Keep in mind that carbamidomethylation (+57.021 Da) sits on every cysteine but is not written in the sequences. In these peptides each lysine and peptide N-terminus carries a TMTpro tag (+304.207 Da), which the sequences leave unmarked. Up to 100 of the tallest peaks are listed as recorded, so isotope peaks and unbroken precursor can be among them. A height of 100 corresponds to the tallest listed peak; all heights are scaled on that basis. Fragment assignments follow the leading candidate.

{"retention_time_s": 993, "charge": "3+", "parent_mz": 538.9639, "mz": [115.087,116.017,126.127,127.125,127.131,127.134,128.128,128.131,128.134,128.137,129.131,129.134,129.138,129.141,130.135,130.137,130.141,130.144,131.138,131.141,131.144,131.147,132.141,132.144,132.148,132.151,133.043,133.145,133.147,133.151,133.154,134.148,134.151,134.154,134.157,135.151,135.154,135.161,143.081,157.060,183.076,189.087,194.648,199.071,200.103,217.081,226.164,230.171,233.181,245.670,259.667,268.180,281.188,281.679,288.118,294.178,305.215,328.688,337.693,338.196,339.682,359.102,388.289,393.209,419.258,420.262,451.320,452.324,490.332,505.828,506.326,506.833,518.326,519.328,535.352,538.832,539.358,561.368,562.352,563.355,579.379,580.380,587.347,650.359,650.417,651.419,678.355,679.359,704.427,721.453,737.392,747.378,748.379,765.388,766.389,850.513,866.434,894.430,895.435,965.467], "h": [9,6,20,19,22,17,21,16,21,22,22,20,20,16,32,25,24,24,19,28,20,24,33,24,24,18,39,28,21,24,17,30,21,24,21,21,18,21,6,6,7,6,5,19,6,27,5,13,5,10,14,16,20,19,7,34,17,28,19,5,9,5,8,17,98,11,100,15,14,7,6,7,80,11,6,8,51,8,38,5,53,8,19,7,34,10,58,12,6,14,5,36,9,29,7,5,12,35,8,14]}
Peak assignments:
y(1)	451.320
y(1) 2+	226.164
y(2)	579.379
y(3)	650.417
y(4)	721.453
b(1)	419.258
b(2)	518.326
b(3)	678.355
b(4)	765.388
b(5)	894.430
b(6)	965.467
y(2)-H2O	561.368
y(2)-NH3	562.352
y(2)-NH3 2+	281.679
y(4)-NH3	704.427
b(4)-H2O	747.378
a(2)	490.332
a(3)	650.359
a(4)	737.392
a(5)	866.434
int(AA-CO)	115.087
int(AA)	143.081
int(SE-CO)	189.087
int(SE-H2O)	199.071
int(AQ)	200.103
int(SE)	217.081
int(SEA)	288.118
C(cam) immonium	133.043
whole tag	305.215
tag reporter	126.127
tag reporter	127.125
tag reporter	127.131
tag reporter	127.134
tag reporter	128.128
tag reporter	128.131
tag reporter	128.134
tag reporter	128.137
tag reporter	129.131
tag reporter	129.134
tag reporter	129.138
tag reporter	129.141
tag reporter	130.135
tag reporter	130.137
tag reporter	130.141
tag reporter	130.144
tag reporter	131.138
tag reporter	131.141
tag reporter	131.144
tag reporter	131.147
tag reporter	132.141
tag reporter	132.144
tag reporter	132.148
tag reporter	132.151
tag reporter	133.145
tag reporter	133.147
tag reporter	133.151
tag reporter	133.154
tag reporter	134.148
tag reporter	134.151
tag reporter	134.154
tag reporter	134.157
tag reporter	135.151
tag reporter	135.154
tag reporter	135.161
b(1) iso1	420.262
y(1) iso1	452.324
b(2) iso1	519.328
y(2)-NH3 iso1	563.355
y(2) iso1	580.380
y(3) iso1	651.419
b(3) iso1	679.359
b(4)-H2O iso1	748.379
b(4) iso1	766.389
b(5) iso1	895.435
What it could be: {"NVCSEAAQK": "very high"}
Modifications: only the fixed ones | Elemental formula: C55[13C]14H117N15[15N]4O22S | Monoisotopic mass: 1613.8692 Da | Precursor mass error: +0.4 ppm | Bond coverage: 8 of 8 | Source protein: Ribulose-phosphate 3-epimerase (RPE, Q96AT9) | Residues: 215-223 | Neutral mass: 1613.870 Da | Order not fixed by the main ion series: none

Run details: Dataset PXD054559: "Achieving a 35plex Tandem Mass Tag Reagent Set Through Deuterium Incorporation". The sample was sourced from Homo sapiens. Recorded for this sample: material: cells. Protease used: trypsin. MS2 fragmentation method: HCD.